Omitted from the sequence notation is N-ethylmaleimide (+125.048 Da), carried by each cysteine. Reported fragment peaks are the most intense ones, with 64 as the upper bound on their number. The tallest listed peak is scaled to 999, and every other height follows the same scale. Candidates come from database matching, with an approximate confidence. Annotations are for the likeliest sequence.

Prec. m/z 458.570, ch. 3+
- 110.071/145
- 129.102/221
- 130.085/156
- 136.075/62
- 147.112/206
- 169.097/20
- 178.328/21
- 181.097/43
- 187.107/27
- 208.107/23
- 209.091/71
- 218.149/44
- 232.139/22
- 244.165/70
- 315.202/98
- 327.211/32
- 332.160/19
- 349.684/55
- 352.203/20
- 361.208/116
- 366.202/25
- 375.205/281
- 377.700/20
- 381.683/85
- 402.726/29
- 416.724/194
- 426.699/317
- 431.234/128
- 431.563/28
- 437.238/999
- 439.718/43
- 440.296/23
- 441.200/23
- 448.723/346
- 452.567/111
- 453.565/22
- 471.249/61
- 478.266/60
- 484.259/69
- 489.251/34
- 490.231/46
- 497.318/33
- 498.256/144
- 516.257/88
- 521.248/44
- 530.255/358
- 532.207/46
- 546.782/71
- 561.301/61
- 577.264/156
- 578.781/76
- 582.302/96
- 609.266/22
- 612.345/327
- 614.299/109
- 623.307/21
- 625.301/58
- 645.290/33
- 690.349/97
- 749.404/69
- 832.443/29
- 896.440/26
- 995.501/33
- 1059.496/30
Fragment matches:
y1	147.11
y2	218.15
y3	315.20
y4	478.27
y5	625.30
y6(2+)	381.68
b3	327.21
b4	440.30
b5	497.32
b6	612.35
b7	749.40
b7(2+)	375.21
b8	896.44
b8(2+)	448.72
b9	1059.50
b9(2+)	530.26
b10(2+)	578.78
b11(2+)	614.30
y1-18	129.10
y1-17	130.09
y5-64	561.30
y6-64(2+)	349.68
b7-18(2+)	366.20
b8-64	832.44
b8-18(2+)	439.72
b9-64	995.50
b9-18(2+)	521.25
p-64(3+)	437.24
p-18(3+)	452.57
int. PA	169.10
int. YPA	332.16
imm(H)	110.07
imm(Y)	136.08
First choice: RLGLGDHM(+15.99)YPAK
Probability correct: 0.99
Other candidates: -
PTMs: oxidation on M8; Molecular formula: C60H96N18O17S; Monoisotopic mass: 1372.6922 Da; Matched intensity: 67%; Bonds covered: 9 of 11; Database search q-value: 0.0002; Residues whose order the peaks leave open: R1-G3

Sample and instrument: The study's record names Yarrowia lipolytica and Rhodotorula toruloides. Sample details: strain: IFO0880; material: cells; method: label-free data-dependent acquisition, Orbitrap Fusion Lumos. Proteolysis: trypsin. Fragmentation was carried out by HCD.